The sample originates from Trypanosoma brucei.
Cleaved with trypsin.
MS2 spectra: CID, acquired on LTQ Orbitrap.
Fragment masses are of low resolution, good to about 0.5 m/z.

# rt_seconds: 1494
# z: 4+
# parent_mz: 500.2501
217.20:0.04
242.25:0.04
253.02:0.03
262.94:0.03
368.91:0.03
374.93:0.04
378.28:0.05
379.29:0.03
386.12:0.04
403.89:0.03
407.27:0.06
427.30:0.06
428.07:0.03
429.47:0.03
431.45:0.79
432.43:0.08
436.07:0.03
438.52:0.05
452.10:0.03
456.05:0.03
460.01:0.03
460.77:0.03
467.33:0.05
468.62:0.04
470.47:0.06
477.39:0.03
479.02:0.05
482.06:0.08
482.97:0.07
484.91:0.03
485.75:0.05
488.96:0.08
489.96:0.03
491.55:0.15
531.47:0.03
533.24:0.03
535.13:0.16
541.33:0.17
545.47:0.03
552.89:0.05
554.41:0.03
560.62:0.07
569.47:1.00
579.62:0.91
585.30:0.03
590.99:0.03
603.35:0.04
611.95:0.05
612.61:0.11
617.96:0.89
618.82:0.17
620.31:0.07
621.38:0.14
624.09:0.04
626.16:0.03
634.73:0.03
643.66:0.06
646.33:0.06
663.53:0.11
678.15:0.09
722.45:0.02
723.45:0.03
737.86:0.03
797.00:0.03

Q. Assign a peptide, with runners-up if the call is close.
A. FDDEHIQHDIKNVPYK
Match probability: 99%

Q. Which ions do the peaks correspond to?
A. y3 (407.27), y7²⁺ (431.45), y13-H2O³⁺ (535.13), y13³⁺ (541.33), b9²⁺ (569.47), y14³⁺ (579.62), y15³⁺ or b15³⁺ (617.96), y5 (620.31), y10²⁺ (621.38), y11²⁺ (678.15)

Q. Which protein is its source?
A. Heat shock 70 kDa protein, mitochondrial, putative (Tb06.4F7.750, Q585X3), residues 101 to 116.

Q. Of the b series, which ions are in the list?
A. b9.

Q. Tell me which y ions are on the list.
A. y3, y5, y7, y10, y11, y13 and y14.